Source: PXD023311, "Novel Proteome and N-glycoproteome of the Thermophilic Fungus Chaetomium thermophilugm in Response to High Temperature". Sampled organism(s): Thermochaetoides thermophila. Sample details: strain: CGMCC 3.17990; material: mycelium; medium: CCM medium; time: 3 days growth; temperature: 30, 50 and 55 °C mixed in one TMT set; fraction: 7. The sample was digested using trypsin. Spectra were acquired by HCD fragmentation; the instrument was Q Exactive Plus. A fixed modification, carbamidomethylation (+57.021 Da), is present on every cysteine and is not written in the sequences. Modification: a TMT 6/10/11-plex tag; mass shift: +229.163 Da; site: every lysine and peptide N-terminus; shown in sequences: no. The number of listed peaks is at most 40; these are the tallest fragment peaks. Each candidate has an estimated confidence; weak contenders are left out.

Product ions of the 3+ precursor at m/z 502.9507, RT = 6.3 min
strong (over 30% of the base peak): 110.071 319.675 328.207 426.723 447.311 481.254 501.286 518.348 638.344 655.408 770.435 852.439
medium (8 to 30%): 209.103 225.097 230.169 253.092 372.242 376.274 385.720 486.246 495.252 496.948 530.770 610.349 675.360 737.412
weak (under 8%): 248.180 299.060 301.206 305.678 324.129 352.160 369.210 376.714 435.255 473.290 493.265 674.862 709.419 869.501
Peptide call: AAEHVDHAAK
Estimated probability: 99%
Modified residues: only the fixed ones; Calculated monoisotopic mass: 1505.8356 Da; Matched intensity: 93%; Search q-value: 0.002; Species: Chaetomium thermophilum; Stretches of unproven order: none
Ion assignments:
110.07 Imm-H
209.10 internal HA
225.10 internal DH-CO
230.17 whole tag
253.09 internal DH
301.21 b1
319.68 b4 2+
324.13 internal DHA
328.21 y4 2+
352.16 internal HVD
369.21 b5 2+
372.24 b2
376.27 y1
376.71 y5-H2O 2+
385.72 y5 2+
426.72 b6 2+
435.26 y6 2+
447.31 y2
473.29 a3
486.25 b7-H2O 2+
495.25 b7 2+
496.95 p-H2O 3+
501.29 b3
518.35 y3
530.77 b8 2+
610.35 a4
638.34 b4
655.41 y4
709.42 a5
737.41 b5
770.44 y5
852.44 b6
869.50 y6